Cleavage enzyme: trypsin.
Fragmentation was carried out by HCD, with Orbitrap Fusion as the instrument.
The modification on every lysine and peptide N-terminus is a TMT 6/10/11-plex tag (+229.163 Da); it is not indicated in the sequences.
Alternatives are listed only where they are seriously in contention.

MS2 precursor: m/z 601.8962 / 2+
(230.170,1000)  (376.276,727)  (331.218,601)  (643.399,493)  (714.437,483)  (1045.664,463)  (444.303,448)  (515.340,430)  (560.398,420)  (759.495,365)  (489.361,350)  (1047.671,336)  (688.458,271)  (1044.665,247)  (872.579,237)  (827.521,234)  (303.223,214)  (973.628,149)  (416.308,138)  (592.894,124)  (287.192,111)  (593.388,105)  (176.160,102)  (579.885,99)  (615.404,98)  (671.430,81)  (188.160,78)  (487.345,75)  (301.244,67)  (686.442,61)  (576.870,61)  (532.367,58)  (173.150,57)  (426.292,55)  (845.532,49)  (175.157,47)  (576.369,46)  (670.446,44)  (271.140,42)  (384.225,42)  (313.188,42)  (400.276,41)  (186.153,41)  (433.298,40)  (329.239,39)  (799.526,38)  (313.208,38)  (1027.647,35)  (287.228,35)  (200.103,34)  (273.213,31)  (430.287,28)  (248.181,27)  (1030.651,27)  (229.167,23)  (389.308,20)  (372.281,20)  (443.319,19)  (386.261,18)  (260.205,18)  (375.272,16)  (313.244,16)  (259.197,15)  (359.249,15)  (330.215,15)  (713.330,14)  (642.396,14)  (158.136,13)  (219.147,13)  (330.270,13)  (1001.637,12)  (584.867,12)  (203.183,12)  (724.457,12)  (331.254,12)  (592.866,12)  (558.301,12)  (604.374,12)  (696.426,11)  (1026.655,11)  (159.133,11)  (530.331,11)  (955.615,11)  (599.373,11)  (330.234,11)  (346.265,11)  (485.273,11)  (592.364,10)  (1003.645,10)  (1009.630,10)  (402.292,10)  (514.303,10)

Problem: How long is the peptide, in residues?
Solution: The peptide is 7 residues long.

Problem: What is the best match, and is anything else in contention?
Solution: TLAQAIK - 99%

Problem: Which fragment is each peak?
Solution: 376.276 (y1), 489.361 (y2), 560.398 (y3), 688.458 (y4), 759.495 (y5), 872.579 (y6), 331.218 (b1), 444.303 (b2), 515.340 (b3), 643.399 (b4), 714.437 (b5), 827.521 (b6), 359.249 (y1-NH3), 670.446 (y4-H2O), 671.430 (y4-NH3), 426.292 (b2-H2O), 696.426 (b5-H2O), 303.223 (a1), 416.308 (a2), 487.345 (a3), 615.404 (a4), 686.442 (a5), 799.526 (a6), 592.894 (p-H2O(2+)), 593.388 (p-NH3(2+)), 200.103 (int(AQ)), 271.140 (int(AQA)), 313.188 (int(LAQ)), 384.225 (int(LAQA)), 230.170 (cleaved tag)